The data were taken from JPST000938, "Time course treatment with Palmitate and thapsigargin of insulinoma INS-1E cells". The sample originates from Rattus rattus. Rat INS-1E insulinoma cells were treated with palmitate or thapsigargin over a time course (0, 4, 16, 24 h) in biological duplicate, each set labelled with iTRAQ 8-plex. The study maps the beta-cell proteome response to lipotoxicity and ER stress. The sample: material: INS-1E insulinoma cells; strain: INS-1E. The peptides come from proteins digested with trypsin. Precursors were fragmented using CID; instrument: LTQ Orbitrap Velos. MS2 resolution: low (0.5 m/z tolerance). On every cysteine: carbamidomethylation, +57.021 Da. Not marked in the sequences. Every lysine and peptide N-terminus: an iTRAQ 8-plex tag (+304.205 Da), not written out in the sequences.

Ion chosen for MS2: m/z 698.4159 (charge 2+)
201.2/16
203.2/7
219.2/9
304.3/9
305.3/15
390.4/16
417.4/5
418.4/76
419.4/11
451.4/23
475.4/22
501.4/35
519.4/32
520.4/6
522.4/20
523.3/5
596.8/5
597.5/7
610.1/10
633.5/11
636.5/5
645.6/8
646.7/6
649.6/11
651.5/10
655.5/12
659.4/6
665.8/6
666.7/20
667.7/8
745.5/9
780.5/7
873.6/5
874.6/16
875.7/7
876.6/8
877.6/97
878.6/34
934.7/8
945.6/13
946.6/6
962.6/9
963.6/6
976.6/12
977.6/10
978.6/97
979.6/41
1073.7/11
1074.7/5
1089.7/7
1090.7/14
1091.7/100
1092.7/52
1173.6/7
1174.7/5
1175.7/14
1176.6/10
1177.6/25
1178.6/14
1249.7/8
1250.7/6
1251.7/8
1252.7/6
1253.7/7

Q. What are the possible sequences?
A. {"ITPEEAK": "confident"}

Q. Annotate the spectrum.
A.
mz,ion
390.4,a1
418.4,b1
419.4,b1 13C
451.4,y1
501.4,b2-H2O
519.4,b2
520.4,b2 13C
522.4,y2
523.3,y2 13C
633.5,y3-H2O
651.5,y3
745.5,b4
780.5,y4
874.6,b5
875.7,b5 13C
877.6,y5
878.6,y5 13C
945.6,b6
946.6,b6 13C
978.6,y6
979.6,y6 13C

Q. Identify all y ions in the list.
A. y1, y2, y3, y4, y5 and y6.

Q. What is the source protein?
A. Small ribosomal subunit protein eS4 (Rps4x, P62703, Rattus norvegicus), residues 114 to 120; the same sequence is also encoded elsewhere (other genes: 1).

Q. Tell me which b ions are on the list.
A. b1, b2, b4, b5 and b6.

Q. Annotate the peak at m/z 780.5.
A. That peak, m/z 780.5, is y4: the last 4 residues (EEAK), charge 1+.